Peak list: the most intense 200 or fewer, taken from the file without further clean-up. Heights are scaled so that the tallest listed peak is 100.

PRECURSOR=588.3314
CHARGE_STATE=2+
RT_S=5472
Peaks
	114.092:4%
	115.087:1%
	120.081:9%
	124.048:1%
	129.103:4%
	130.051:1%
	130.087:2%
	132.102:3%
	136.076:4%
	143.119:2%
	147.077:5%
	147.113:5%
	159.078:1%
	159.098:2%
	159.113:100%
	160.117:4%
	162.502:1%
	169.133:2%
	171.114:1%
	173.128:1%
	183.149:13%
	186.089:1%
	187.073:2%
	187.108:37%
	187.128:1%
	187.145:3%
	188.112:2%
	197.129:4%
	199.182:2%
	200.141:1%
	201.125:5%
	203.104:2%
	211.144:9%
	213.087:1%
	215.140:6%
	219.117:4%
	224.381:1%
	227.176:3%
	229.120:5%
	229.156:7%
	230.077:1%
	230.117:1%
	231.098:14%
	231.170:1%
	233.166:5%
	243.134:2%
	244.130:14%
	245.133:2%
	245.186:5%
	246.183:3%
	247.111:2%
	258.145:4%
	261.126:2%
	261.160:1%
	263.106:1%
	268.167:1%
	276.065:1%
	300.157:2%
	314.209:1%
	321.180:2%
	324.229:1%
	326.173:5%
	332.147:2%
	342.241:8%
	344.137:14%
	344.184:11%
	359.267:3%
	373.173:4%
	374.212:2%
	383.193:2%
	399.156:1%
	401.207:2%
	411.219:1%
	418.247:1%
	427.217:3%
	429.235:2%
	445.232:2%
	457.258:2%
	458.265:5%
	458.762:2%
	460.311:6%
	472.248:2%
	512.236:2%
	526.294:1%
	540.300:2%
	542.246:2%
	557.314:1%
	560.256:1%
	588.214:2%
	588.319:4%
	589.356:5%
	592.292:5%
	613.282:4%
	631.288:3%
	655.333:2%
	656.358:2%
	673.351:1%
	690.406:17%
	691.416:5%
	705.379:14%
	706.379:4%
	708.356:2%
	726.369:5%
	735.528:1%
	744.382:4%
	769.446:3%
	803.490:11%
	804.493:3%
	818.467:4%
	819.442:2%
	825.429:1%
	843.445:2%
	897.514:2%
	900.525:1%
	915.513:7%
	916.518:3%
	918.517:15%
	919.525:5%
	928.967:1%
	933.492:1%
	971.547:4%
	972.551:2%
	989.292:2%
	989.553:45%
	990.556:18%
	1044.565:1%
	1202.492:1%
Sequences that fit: {"SVADLTETLVK": "near certain, 99%"}
Modified residues: none
Molecular formula: C51H90N12O19
Calculated monoisotopic mass: 1174.6445 Da
Protein: L-lactate dehydrogenase B-A chain (ldhba, Q9PVK4)
Measured neutral mass: 1174.648 Da
Specificity: one end was not made by the enzyme
Stretches of unproven order: S1-V2, T6-E7
Annotated peaks: a2 at 159.11, y9 at 989.55, b2 at 187.11, y9 iso1 at 990.56, y6 at 690.41, y8 at 918.52, internal TE at 231.10, y7 at 803.49, internal LTE at 344.18, y3-NH3 at 342.24, y2-NH3 at 229.16, y4 at 460.31, internal LT at 215.14, internal LTE-H2O at 326.17, internal DL at 229.12, y1 at 147.11, y8 iso1 at 919.53, internal DL-CO at 201.13, internal LT-H2O at 197.13, b3 at 258.15, a2 iso1 at 160.12, b4 at 373.17, y9-H2O at 971.55, y1-H2O at 129.10, internal LT-CO at 187.15, y2 at 246.18, y3 at 359.27, y7 iso1 at 804.49, internal VA-CO at 143.12, internal AD at 187.07, internal ADL at 300.16, y1-NH3 at 130.09, internal TET at 332.15, internal ADLT at 401.21, y9-H2O iso1 at 972.55, internal TE-CO at 203.10, internal LTET at 445.23, b2 iso1 at 188.11, internal AD-CO at 159.08, internal TLV at 314.21, internal TE-H2O at 213.09, internal VA at 171.11

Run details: Organism(s): Danio rerio. Sample conditions: material: gut; genotype: wild type. Digestion was done with trypsin. Fragment spectra were generated by HCD and measured on Orbitrap Exploris 480.